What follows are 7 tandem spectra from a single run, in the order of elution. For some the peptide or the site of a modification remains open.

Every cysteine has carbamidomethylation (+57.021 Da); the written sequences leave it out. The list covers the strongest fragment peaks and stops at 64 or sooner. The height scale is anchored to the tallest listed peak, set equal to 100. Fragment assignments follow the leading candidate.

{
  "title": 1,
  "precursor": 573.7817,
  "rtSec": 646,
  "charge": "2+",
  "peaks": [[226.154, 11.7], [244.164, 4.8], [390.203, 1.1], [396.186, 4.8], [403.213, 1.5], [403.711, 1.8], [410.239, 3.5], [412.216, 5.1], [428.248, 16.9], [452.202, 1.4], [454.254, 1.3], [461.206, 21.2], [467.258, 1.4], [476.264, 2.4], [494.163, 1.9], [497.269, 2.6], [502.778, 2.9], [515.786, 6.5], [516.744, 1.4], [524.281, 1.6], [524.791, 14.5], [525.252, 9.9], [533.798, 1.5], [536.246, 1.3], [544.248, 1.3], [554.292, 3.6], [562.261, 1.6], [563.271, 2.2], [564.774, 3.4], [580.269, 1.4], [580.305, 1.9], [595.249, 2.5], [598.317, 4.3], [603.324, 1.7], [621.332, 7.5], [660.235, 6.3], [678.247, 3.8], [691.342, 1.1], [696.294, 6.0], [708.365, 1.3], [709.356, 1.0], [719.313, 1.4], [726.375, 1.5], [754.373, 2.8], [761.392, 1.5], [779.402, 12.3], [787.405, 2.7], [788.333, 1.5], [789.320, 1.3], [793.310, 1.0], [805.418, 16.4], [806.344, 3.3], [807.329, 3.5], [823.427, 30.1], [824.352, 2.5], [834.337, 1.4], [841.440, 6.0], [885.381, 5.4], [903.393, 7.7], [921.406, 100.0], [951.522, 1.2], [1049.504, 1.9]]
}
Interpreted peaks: y2 (244.16); y4 (428.25); y5 (595.25); y6 (696.29); y7 (824.35); y8 (921.41); y8 2+ (461.21); y9 (1049.50); y9 2+ (525.25); b2 (226.15); b6 (719.31); b8 (903.39); b8 2+ (452.20); y4-H2O (410.24); y5-H3PO4 (497.27); y6-H3PO4 (598.32); y7-H3PO4 (726.38); y7-H2O (806.34); y7-NH3 (807.33); y8-H3PO4 (823.43); y8-H3PO4 2+ (412.22); y9-H3PO4 (951.52); y9-H3PO4 2+ (476.26); y9-NH3 2+ (516.74); b6-H3PO4 (621.33); b8-H3PO4 (805.42); b8-H2O (885.38); b8-H3PO4 2+ (403.21); precursor-H3PO4 2+ (524.79); precursor-H2O 2+ (564.77); PQTS[+79.9663] internal (494.16); PQTS[+79.9663]PS internal (678.25)
Candidate peptides:
1. PKPQTS[+79.9663]PSPK: 0.98
Theoretical neutral mass: 1145.5482 Da
Precursor error: +0.6 ppm
Bond coverage: 7 of 9
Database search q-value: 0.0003

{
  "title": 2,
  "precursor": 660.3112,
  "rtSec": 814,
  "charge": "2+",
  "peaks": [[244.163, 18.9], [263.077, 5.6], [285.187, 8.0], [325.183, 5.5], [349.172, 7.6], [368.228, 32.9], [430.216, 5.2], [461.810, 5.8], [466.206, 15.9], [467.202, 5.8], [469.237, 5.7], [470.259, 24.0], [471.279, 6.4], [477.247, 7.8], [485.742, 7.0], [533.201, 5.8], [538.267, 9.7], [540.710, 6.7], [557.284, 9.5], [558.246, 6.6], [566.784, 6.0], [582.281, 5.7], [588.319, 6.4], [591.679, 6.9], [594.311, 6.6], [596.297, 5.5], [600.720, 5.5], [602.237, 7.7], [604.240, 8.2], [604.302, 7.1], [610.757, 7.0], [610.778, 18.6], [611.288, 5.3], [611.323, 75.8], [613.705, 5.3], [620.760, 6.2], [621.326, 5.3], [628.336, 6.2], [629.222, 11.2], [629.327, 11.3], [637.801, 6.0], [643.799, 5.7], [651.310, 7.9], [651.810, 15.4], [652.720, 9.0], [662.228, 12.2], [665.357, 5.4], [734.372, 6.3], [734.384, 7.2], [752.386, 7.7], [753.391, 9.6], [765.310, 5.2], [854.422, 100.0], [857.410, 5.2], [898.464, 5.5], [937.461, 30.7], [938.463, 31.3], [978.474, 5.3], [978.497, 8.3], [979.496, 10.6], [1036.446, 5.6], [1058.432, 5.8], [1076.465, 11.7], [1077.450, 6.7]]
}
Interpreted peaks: y2 (244.16); y4 (470.26); y5 (557.28); y6 (628.34); y8 (854.42); y10 2+ (582.28); y11 2+ (610.78); b3 (285.19); b4 (466.21); b10 (1076.47); y9-H3PO4 (937.46); y9-H3PO4 2+ (469.24); b4-H3PO4 (368.23); b7-H3PO4 (665.36); b8-H3PO4 (752.39); b10-H3PO4 (978.50); b11-H3PO4 2+ (538.27); precursor-H3PO4 2+ (611.32); precursor-H2O 2+ (651.31); precursor-NH3 2+ (651.81); y9-H3PO4 iso1 (938.46)
Candidate peptides:
1. VGKT[+79.9663]PEASPEPK: 0.99
Theoretical neutral mass: 1318.6170 Da
Precursor error: -6.9 ppm
Bond coverage: 8 of 11
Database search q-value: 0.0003

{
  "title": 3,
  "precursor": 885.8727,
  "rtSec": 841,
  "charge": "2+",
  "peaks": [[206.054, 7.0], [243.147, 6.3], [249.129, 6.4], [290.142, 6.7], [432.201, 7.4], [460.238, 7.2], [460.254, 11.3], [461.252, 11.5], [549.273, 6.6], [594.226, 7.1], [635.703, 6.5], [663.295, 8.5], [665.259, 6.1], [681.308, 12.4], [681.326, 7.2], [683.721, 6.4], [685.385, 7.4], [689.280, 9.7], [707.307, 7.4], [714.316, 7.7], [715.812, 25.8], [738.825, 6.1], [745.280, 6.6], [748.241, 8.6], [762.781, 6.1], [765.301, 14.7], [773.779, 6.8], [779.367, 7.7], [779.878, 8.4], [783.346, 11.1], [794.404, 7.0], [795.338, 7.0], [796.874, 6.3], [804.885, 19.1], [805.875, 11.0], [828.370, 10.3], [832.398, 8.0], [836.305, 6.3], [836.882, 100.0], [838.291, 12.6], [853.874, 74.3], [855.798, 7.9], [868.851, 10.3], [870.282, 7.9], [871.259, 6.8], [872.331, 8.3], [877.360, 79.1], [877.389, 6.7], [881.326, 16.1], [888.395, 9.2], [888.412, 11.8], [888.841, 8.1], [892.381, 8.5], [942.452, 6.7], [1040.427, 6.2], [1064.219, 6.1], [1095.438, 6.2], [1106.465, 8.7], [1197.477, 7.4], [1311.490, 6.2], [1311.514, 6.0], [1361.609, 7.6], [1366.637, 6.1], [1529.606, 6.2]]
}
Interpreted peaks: y2 (290.14); y4 (460.25); y12 (1361.61); y12 2+ (681.31); b2 (243.15); b5 (594.23); b6 (665.26); b11 (1311.51); y13-H3PO4 2+ (715.81); y14-H3PO4 2+ (779.88); b7-H3PO4 (714.32); precursor-H3PO4 2+ (836.88); precursor-CH4SO 2+ (853.87); precursor-NH3 2+ (877.36)
Candidate peptides:
1. NKS[+79.9663]PSAM[+15.9949]QQQDGLDR: 0.99
Theoretical neutral mass: 1769.7404 Da
Precursor error: -5.4 ppm
Bond coverage: 6 of 14
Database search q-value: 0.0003

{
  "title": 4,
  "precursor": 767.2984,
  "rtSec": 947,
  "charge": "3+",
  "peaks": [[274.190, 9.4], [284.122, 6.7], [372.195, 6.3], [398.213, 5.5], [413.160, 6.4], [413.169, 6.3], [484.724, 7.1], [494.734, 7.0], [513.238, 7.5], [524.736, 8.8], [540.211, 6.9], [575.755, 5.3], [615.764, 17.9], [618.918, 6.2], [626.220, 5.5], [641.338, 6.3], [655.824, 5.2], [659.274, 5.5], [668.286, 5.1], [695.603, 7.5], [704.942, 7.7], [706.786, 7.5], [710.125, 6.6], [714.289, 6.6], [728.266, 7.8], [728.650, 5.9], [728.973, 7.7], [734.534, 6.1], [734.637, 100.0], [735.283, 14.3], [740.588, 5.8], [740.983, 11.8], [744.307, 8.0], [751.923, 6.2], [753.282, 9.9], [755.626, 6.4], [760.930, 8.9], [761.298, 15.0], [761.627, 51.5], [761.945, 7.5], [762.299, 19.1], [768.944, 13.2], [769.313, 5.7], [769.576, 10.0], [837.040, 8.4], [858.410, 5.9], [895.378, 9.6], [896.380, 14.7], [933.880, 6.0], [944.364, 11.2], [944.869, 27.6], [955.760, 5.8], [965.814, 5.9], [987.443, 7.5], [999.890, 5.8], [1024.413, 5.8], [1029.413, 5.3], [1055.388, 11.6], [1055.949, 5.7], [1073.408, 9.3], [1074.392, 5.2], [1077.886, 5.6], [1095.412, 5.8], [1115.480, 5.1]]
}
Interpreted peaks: y3 (398.21); y4 (513.24); y5 (641.34); y9 (1115.48); y10 2+ (615.76); y15 2+ (944.36); y17 2+ (1073.41); b3 (284.12); b4 (413.17); y8-H2O 2+ (484.72); y15-H3PO4 2+ (895.38); y16-H2O 2+ (999.89); y17-H3PO4 2+ (1024.41); precursor-H3PO4 3+ (734.64); precursor-H2O 3+ (761.30); precursor-NH3 3+ (761.63)
Candidate peptides:
1. PGEEPS[+79.9663]EYTDEEDTKDHNK: 0.55
2. PGEEPSEYT[+79.9663]DEEDTKDHNK: 0.25
3. PGEEPSEY[+79.9663]TDEEDTKDHNK: 0.05
The fragments leave the site open.

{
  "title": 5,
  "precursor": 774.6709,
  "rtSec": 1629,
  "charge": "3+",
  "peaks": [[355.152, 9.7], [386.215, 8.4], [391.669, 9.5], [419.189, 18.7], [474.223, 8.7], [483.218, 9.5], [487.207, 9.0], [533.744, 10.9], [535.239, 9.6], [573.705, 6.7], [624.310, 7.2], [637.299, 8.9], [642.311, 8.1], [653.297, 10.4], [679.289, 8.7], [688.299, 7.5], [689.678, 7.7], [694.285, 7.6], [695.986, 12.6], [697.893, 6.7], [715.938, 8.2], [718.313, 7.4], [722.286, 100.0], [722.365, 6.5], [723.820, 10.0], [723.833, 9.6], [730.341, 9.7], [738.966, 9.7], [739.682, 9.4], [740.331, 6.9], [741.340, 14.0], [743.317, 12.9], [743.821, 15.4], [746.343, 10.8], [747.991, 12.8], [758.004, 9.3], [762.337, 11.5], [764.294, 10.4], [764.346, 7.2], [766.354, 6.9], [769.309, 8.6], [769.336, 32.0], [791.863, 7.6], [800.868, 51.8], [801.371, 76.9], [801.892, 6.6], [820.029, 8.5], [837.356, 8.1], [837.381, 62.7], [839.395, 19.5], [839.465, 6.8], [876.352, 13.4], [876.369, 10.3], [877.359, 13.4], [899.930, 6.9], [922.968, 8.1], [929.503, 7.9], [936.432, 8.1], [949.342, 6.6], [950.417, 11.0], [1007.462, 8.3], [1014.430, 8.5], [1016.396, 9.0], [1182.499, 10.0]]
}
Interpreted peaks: y7 (653.30); y8 (740.33); y9 (837.38); y9 2+ (419.19); y10 2+ (483.22); y11 2+ (533.74); y15 2+ (723.83); y17 2+ (800.87); b6 (722.29); b8 (876.37); b9 2+ (487.21); b13 2+ (679.29); b14 2+ (743.32); y10-H2O 2+ (474.22); y16-NH3 2+ (743.82); b6-H3PO4 (624.31); a6 (694.29); y17 2+ iso1 (801.37)
Candidate peptides:
1. RSS[+79.9663]DPVPGPPADTQPSASHPGGQ: 0.50
2. RS[+79.9663]SDPVPGPPADTQPSASHPGGQ: 0.40
The fragments leave the site open.

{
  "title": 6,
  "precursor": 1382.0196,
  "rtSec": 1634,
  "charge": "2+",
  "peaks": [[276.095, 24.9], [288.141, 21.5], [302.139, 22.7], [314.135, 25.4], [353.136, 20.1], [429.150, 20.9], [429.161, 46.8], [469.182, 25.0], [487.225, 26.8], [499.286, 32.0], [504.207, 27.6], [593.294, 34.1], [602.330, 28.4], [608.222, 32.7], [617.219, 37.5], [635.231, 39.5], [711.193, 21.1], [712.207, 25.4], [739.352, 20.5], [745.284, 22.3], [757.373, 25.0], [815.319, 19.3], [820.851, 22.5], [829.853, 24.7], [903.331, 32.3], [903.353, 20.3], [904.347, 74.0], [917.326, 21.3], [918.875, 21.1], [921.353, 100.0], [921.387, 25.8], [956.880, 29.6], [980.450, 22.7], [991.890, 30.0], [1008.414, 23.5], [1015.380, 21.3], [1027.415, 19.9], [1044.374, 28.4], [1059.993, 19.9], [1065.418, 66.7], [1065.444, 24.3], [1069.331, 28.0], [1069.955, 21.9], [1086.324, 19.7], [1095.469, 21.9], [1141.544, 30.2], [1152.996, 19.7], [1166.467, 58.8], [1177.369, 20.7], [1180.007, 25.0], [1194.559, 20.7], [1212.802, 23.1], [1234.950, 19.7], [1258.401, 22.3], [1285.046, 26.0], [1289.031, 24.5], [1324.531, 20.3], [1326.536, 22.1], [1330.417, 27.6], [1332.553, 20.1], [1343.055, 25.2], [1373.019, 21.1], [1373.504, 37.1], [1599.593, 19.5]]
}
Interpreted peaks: y9 (921.35); y11 (1065.42); y12 (1166.47); b4 (499.29); b6 (757.37); y9-H2O (903.35); y9-NH3 (904.35); b6-H2O (739.35); b18-H3PO4 2+ (921.39); precursor-H2O 2+ (1373.02); precursor-NH3 2+ (1373.50); PSE internal (314.14); PSED internal (429.16)
Candidate peptides:
1. EKLQEEGGGS[+79.9663]DEEETGSPSEDGMQSA: 0.50
2. EKLQEEGGGSDEEETGS[+79.9663]PSEDGMQSA: 0.05
The fragments leave the site open.

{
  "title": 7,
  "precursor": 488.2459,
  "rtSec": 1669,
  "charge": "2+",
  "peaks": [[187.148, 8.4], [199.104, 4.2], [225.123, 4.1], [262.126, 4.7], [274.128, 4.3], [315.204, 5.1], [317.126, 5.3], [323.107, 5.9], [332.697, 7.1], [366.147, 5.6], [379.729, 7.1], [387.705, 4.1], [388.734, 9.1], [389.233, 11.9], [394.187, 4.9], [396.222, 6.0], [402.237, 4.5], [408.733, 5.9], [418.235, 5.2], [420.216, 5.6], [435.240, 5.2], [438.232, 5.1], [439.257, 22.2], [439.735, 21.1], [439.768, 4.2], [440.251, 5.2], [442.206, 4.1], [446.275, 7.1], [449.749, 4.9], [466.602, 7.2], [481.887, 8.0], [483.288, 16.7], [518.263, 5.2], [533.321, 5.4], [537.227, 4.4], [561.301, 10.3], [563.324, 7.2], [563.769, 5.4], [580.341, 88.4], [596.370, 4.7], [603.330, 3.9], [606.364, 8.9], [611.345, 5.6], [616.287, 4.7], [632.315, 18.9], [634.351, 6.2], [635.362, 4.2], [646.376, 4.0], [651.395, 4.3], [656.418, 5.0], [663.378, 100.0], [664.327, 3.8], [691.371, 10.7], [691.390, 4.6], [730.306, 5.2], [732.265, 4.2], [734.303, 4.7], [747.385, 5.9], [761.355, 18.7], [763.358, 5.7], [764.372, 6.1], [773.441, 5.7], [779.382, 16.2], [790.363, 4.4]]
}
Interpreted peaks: y3 (315.20); y5 (483.29); y6 (580.34); y7 (761.36); y7-H3PO4 (663.38); y8-H3PO4 2+ (388.73); b6-H3PO4 (563.32); b7-H3PO4 (634.35); precursor-H3PO4 2+ (439.26)
Candidate peptides:
1. TIT[+79.9663]PPAAPK: 0.98
Theoretical neutral mass: 974.4838 Da
Precursor error: -6.7 ppm
Bond coverage: 4 of 8
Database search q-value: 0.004

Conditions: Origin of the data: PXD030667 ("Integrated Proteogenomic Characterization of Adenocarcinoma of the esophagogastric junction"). Origin (species): Homo sapiens. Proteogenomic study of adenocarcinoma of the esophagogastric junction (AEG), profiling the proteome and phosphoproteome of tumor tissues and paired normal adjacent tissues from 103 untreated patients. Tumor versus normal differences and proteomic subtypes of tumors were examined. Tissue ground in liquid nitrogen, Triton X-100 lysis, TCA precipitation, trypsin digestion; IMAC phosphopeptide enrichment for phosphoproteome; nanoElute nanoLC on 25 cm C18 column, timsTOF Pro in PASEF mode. Digest: trypsin.